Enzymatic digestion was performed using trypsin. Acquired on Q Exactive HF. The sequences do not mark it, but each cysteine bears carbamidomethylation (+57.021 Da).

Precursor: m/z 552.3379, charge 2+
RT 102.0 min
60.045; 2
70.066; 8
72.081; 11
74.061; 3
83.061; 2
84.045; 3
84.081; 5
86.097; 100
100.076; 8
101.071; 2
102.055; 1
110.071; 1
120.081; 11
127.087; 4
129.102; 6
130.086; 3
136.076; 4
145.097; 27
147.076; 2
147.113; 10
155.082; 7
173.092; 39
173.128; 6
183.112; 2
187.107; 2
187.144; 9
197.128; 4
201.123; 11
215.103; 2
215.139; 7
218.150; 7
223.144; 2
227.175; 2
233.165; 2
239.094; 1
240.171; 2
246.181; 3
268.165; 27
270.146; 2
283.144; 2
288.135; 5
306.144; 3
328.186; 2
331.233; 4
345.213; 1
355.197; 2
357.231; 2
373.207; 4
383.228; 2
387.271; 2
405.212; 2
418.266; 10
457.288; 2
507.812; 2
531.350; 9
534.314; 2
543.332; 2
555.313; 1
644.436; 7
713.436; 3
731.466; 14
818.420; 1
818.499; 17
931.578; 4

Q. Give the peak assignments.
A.
- 147.113: y1 +K
- 218.150: y2 +A
- 331.233: y3 +L
- 418.266: y4 +S
- 531.350: y5 +L
- 644.436: y6 +L
- 731.466: y7 +S
- 818.499: y8 +S
- 931.578: y9 +L
- 173.092: b2 +AT
- 373.207: b4 +LS
- 129.102: y1-H2O
- 130.086: y1-NH3
- 201.123: y2-NH3
- 357.231: y7-H2O++
- 457.288: y9-H2O++
- 507.812: y10-H2O++
- 155.082: b2-H2O
- 268.165: b3-H2O
- 355.197: b4-H2O
- 555.313: b6-H2O
- 145.097: a2
- 345.213: a4
- 543.332: prec-H2O++
- 187.144: internal TL-CO
- 197.128: internal TL-H2O
- 215.139: internal TL
- 227.175: internal LL
- 60.045: Imm-S
- 74.061: Imm-T
- 84.081: Imm-K-NH3
- 86.097: Imm-L/I

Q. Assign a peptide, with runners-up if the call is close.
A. ATLSSLLSLAK - 0.99